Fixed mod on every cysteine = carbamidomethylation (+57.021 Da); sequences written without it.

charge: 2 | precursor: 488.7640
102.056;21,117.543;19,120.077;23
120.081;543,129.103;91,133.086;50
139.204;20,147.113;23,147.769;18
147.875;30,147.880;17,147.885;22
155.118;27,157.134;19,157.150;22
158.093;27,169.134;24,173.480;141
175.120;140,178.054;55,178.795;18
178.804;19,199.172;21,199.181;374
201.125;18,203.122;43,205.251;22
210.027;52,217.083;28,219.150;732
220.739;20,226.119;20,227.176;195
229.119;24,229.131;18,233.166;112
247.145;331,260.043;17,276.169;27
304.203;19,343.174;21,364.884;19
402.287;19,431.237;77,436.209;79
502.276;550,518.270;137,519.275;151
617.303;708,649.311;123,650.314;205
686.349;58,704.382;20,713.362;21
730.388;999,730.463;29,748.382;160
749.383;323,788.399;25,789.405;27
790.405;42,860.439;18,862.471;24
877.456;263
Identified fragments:
mz,ion
175.120,y1
431.237,y4
502.276,y5
617.303,y6
730.388,y7
877.456,y8
247.145,b2
158.093,y1-17
343.174,y3-17
713.362,b7-18
219.150,a2
201.125,int(LD-28)
229.119,int(LD)
120.081,imm. F
Peptide: VFLDAANAR - near certain, 99%
PTMs: none | Molecular formula: C43H69N13O13 | Cleavages seen: 6 of 8 | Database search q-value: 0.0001 | Source protein: DNA-binding protein, putative (DVU_0682, Q72E96)

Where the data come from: The sample was sourced from Nitratidesulfovibrio vulgaris str. Hildenborough. Experimental condition: strain: Hildenborough DSM 644; material: whole cell pellet; treatment: no sulfamethoxazole; dose: 0 µM; medium: hydrogen, acetate, sulfate; time: day 31, late stationary phase; extract: tryptic digest of crude extract. The peptides come from proteins digested with trypsin. The fragmentation method was HCD, and the measurements were made on Orbitrap Fusion.